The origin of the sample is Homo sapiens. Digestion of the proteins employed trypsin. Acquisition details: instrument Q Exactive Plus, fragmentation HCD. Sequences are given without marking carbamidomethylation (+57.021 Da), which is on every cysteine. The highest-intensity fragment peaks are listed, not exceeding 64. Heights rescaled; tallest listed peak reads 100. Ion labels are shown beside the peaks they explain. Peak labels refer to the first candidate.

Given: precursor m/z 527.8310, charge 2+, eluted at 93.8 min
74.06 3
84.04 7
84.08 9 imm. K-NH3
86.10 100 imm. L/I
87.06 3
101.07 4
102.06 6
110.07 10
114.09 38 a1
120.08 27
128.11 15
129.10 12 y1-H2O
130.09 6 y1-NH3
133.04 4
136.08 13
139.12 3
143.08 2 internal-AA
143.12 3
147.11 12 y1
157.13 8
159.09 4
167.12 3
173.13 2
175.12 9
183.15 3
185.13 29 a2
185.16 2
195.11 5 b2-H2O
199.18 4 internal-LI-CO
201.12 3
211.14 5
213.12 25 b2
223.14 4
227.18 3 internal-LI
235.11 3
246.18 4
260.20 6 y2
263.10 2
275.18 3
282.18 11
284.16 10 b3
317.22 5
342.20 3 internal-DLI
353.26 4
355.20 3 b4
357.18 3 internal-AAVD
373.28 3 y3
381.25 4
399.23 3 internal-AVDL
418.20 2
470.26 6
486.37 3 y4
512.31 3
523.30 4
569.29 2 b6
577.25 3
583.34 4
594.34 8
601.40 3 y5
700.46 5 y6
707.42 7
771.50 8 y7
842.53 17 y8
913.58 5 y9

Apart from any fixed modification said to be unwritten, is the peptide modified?
Yes. What should be reported: acetylation on the N-terminus.

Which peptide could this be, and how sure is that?
(ac)-VAAAVDLIIK
Match confidence: highly likely
Close rivals: none